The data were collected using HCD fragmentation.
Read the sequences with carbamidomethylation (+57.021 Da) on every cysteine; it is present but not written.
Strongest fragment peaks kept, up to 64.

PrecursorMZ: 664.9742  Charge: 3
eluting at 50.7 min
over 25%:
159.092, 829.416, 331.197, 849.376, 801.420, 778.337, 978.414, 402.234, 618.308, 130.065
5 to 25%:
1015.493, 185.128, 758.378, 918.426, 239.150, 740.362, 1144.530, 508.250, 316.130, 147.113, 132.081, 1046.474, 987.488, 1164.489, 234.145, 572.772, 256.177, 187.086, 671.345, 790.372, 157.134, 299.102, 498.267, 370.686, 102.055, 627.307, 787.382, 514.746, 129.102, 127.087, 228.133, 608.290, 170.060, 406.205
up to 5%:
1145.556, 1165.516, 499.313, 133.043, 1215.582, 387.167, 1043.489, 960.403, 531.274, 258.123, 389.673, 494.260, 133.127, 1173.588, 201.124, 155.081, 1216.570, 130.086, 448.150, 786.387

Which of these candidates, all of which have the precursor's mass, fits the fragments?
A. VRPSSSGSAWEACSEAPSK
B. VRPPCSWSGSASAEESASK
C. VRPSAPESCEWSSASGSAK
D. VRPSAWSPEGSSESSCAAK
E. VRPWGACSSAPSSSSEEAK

The peptide is VRPSSSGSAWEACSEAPSK (A). b and y ions that find a matching peak: 21 for A, 3 for B, 2 for C, 2 for D and 2 for E.

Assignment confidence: very high
Fragment assignments: y1 147.113; y2 234.145; y3 331.197; y4 402.234; y5 531.274; y6 618.308; y7 778.337; y7²⁺ 389.673; y8 849.376; y9 978.414; y10 1164.489; b2 256.177; b7 671.345; b8 758.378; b9 829.416; b10 1015.493; b10²⁺ 508.250; b11 1144.530; b11²⁺ 572.772; b12 1215.582; b12²⁺ 608.290; y1-H2O 129.102; y1-NH3 130.086; y9-H2O 960.403; b2-NH3 239.150; b8-H2O 740.362; b8-H2O²⁺ 370.686; b9-H2O²⁺ 406.205; a9 801.420; internal AW 258.123; internal WE 316.130; internal AWE 387.167; internal EACS 448.150; imm E 102.055; imm C(cam) 133.043; imm W 159.092